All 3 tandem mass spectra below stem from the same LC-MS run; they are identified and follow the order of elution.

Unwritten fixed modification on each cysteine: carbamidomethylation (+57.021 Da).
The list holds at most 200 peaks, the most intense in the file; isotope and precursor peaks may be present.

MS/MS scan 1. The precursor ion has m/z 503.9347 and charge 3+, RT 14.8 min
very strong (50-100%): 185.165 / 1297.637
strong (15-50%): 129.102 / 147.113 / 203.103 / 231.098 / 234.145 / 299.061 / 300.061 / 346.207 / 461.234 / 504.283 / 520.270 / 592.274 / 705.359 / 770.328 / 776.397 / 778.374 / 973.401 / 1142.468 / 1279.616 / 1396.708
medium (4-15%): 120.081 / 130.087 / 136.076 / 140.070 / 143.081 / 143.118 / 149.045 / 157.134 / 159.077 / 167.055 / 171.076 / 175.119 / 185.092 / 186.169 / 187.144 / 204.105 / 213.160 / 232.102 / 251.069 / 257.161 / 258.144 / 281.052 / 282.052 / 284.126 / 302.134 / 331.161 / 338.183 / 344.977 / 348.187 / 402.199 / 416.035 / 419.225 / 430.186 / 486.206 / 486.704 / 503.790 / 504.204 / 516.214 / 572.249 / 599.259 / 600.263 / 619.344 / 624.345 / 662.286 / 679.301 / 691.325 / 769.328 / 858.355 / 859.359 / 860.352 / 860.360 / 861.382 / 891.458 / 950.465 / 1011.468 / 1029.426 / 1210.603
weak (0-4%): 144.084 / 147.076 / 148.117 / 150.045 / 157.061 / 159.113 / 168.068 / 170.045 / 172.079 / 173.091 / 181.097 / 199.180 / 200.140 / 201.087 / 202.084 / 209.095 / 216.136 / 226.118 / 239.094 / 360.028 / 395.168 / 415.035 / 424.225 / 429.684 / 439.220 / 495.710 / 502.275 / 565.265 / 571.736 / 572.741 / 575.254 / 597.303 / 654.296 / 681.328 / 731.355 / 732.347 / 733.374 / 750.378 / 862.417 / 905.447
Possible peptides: {"IVSGK(+14.02)DYNVTANSK": "probable, 85%"}
Protein match: L-lactate dehydrogenase A chain (LDHA, P00338)
Order taken from the database: G4-K5, D6-Y7
Labelled peaks:
y1+: 147.11
y2+: 234.15
y3+: 348.19
y4+: 419.23
y5+: 520.27
y6+: 619.34
y7+: 733.37
y9+: 1011.47
y11+: 1210.60
y12+: 1297.64
y13+: 1396.71
b2+: 213.16
b8+: 891.46
y1-H2O+: 129.10
y1-NH3+: 130.09
y2-H2O+: 216.14
y3-NH3+: 331.16
y4-NH3+: 402.20
y12-H2O+: 1279.62
a2+: 185.17
immonium Y: 136.08
y1+ isotope: 148.12
a2+ isotope: 186.17

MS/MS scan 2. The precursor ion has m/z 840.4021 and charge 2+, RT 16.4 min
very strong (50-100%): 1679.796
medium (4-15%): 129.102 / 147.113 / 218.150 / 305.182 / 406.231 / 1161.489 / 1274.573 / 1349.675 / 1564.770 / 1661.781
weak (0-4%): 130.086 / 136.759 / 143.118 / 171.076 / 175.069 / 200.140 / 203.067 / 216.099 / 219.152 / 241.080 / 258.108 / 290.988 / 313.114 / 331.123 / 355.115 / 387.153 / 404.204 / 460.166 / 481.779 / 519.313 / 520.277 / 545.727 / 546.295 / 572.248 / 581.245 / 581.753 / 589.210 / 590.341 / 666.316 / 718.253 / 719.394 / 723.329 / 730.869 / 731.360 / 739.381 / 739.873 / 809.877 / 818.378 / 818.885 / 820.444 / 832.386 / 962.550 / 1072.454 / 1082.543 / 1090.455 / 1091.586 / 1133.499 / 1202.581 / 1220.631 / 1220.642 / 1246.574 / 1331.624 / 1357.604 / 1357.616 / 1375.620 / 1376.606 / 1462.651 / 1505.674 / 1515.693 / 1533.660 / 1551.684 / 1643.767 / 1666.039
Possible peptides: {"DSQEEEK(+14.02)TEALTSAK": "probable, 85%"}
Order taken from the database: none
Labelled peaks:
y1+: 147.11
y2+: 218.15
y3+: 305.18
y4+: 406.23
y5+: 519.31
y6+: 590.34
y7+: 719.39
y8+: 820.44
y9+: 962.55
y9++: 481.78
y10+: 1091.59
y10++: 546.30
y11+: 1220.64
y12+: 1349.68
y13++: 739.38
y14+: 1564.77
b2+: 203.07
b3+: 331.12
b4+: 460.17
b5+: 589.21
b6+: 718.25
b9+: 1090.46
b9++: 545.73
b10+: 1161.49
b10++: 581.25
b11+: 1274.57
b12+: 1375.62
b13+: 1462.65
y1-H2O+: 129.10
y1-NH3+: 130.09
y2-H2O+: 200.14
y13-NH3++: 730.87
b3-H2O+: 313.11
b9-H2O+: 1072.45
b10-H2O++: 572.25
b12-H2O+: 1357.62
b13-NH3++: 723.33
b14-H2O+: 1515.69
a2+: 175.07
a10+: 1133.50
a11+: 1246.57
precursor+: 1679.80
internal SQ: 216.10
internal QE: 258.11
internal QEE: 387.15
y2+ isotope: 219.15

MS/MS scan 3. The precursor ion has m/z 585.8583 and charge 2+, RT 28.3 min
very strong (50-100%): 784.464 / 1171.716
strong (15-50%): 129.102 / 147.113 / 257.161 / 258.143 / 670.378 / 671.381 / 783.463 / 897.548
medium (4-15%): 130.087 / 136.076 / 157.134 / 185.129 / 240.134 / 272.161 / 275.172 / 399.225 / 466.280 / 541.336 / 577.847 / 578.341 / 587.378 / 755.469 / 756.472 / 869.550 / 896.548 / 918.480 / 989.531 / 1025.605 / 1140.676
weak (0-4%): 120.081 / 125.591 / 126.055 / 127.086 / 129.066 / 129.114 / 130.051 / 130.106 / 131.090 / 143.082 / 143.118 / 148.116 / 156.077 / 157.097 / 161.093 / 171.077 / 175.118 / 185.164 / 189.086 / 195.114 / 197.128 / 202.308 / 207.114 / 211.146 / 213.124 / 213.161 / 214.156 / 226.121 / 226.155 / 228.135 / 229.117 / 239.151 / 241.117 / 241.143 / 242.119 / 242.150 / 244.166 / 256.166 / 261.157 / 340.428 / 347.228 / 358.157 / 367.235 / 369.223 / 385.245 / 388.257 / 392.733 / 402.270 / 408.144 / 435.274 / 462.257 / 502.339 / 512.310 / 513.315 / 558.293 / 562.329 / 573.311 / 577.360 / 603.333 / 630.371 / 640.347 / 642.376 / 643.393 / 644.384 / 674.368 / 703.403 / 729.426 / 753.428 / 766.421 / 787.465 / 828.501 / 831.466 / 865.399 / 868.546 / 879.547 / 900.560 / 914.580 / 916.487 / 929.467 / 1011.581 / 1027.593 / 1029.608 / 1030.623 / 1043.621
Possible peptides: {"KELK(+42.01)ELIQK": "probable, 90%"}
Protein match: Protein S100-A6 (S100A6, P06703)
Order taken from the database: K1-E2, L3-K4
Labelled peaks:
y1+: 147.11
y2+: 275.17
y3+: 388.26
b2+: 258.14
b4+: 541.34
b5+: 670.38
b6+: 783.46
b7+: 896.55
y1-H2O+: 129.10
y1-NH3+: 130.09
y2-H2O+: 257.16
b2-H2O+: 240.13
b2-NH3+: 241.12
a6+: 755.47
a7+: 868.55
immonium K(ac): 143.12
y1-NH3+ isotope: 131.09
y1+ isotope: 148.12

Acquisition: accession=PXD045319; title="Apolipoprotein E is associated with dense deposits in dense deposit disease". The sample was sourced from Homo sapiens. FFPE kidney sections; glomeruli laser-microdissected, heat-extracted in Tris/zwittergent, reduced (TCEP), alkylated, trypsin/LysC digested; nanoLC C18 80-min gradient, DDA on Orbitrap Exploris 480 or Q Exactive HF. Conditions of this sample: material: laser-microdissected glomeruli (FFPE kidney biopsy). Cleaved with trypsin.